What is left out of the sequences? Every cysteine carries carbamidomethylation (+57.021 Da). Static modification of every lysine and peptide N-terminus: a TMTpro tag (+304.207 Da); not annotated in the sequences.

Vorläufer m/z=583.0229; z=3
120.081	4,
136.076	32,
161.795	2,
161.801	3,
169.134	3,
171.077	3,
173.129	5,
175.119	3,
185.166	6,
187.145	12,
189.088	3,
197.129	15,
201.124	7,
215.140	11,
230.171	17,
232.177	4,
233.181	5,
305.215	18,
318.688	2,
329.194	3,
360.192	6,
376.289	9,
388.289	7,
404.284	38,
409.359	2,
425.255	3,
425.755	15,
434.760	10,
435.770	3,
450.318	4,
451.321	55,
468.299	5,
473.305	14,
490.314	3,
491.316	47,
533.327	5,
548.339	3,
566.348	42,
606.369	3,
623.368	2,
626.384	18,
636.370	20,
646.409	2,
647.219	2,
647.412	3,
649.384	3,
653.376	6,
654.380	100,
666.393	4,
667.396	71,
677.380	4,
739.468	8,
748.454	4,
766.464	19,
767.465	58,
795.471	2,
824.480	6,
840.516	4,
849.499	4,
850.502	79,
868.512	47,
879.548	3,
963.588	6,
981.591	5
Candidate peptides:
* VSYLTLVTDK	secure
PTMs: only the fixed ones
Theoretical neutral mass: 1746.0424 Da
Mass error: +2.5 ppm
Bond coverage: 9 of 9
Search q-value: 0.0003
Protein match: Autophagy protein 5 (ATG5, Q9H1Y0)
Species: Homo sapiens
Precursor neutral mass: 1746.047 Da
Residues whose order the peaks leave open: none
Peak identities: imm(Y) 136.08 | int(VT-CO) 173.13 | int(LT-CO) 187.15 | int(LT-H2O) 197.13 | int(VT) 201.12 | int(LT) 215.14 | whole tag 305.22 | a1 376.29 | b1 404.28 | y1 451.32 | b2-H2O 473.31 | b2 491.32 | y2-H2O 548.34 | y2 566.35 | a3 626.38 | b3-H2O 636.37 | y3-H2O 649.38 | b3 654.38 | y3 667.40 | a4 739.47 | y4-H2O 748.45 | y4 766.46 | b4 767.47 | a5 840.52 | b5-H2O 850.50 | b5 868.51 | y5 879.55 | b6-H2O 963.59 | b6 981.59

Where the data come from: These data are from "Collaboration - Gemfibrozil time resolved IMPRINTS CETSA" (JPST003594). Organism: Homo sapiens. PC3 cells treated with gemfibrozil or DMSO, heat-challenged at several temperatures, soluble proteins digested, TMT16 labelled and pooled per temperature, fractionated offline, analysed on a Q Exactive. Sample details: strain: PC3; fraction: 18. Proteins were digested with trypsin. Fragmentation: HCD; instrument: Q Exactive.